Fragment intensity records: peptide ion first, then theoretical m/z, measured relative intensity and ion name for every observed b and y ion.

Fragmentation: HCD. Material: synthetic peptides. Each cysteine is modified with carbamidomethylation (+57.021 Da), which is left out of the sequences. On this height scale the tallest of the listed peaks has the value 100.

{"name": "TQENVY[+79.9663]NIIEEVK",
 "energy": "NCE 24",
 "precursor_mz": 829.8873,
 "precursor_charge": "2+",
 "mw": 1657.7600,
 "mzs": [147.113,230.114,246.181,359.156,375.224,473.199,504.266,572.267,617.350,715.334,730.435,779.363,815.297,844.477,1042.424,1087.507,1155.508,1186.576,1300.618,1429.661,1512.662],
 "intensities": [25,100,19,49,26,22,58,39,34,40,6,20,8,23,12,100,12,41,69,79,9],
 "label": ["y1","b2","y2","b3","y3","b4","y4","b5","y5","y11++","y6","y12++","b6","y7","b8","y8","b9","y9","y10","y11","b12"]}

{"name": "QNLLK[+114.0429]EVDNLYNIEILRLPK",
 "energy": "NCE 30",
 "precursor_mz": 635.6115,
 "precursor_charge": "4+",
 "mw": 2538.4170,
 "mzs": [147.113,243.109,244.166,356.193,357.250,370.263,420.732,434.784,469.277,470.267,491.326,513.351,527.780,548.348,584.801,626.435,629.880,641.344,686.422,691.056,711.415,728.751,739.519,743.443,766.446,779.897,800.956,804.460,840.457,850.491,868.561,915.012,981.646,1036.081,1095.688,1258.752],
 "intensities": [2,14,17,12,3,4,2,5,8,4,8,8,2,27,1,14,84,2,30,27,2,18,15,42,11,1,100,3,4,29,23,26,6,5,8,4],
 "label": ["y1","b2","y2","b3","y3","y6++","b6++","y7++","b4","b7++","y8++","y4","b8++","y9++","b9++","y5","y10++","b10++","y11++","y16+++","b5","y17+++","y6","y12++","y18+++","b12++","y13++","y19+++","b6","y14++","y7","y15++","y8","y16++","y9","y10"]}

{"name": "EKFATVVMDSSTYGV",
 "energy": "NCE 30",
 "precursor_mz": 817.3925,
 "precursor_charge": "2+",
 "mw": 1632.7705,
 "mzs": [118.086,175.108,258.145,338.171,405.213,439.219,476.250,511.255,577.298,676.366,775.435,859.350,906.475,1021.502,1108.534,1296.614],
 "intensities": [25,70,24,100,17,16,19,9,11,41,44,14,18,22,14,24],
 "label": ["y1","y2","b2","y3","b3","y4","b4","b9++","b5","b6","b7","y8","b8","b9","b10","b12"]}

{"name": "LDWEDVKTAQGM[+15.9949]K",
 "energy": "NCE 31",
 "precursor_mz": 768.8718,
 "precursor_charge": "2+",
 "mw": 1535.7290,
 "mzs": [147.113,229.118,294.148,351.170,415.198,479.228,497.255,544.240,550.265,561.777,651.313,654.816,659.267,712.330,758.336,779.408,878.476,987.478,993.503,1122.546,1186.574,1308.625],
 "intensities": [13,13,7,22,18,9,9,13,13,11,38,100,24,40,18,47,27,9,38,22,7,7],
 "label": ["y1","b2","y2","y3","b3","y4","y9++","b4","y5","y10++","y6","y11++","b5","y12++","b6","y7","y8","b8","y9","y10","b10","y11"]}

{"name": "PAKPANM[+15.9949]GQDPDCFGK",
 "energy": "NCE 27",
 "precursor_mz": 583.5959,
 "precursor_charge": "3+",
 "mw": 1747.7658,
 "mzs": [147.113,169.097,204.134,297.192,351.203,362.160,363.684,392.195,419.674,456.224,465.282,483.703,511.233,513.737,562.264,579.325,585.731,619.777,626.260,642.753,699.792,723.313,726.360,726.798,783.382,790.845,801.837,826.364,838.340,911.440,966.399,1023.420,1026.467,1170.455],
 "intensities": [3,11,11,12,7,23,9,9,5,17,3,1,13,54,27,7,4,5,7,2,1,100,3,23,3,16,1,22,40,3,5,17,6,2],
 "label": ["y1","b2","y2","b3","y3","y6++","b7++","b8++","y7++","b9++","b5","y8++","y4","b10++","b11++","b6","y10++","b12++","y5","y11++","b13++","y6","b7","y13++","b8","y14++","b15++","y15++","y7","b9","y8","y9","b10","y10"]}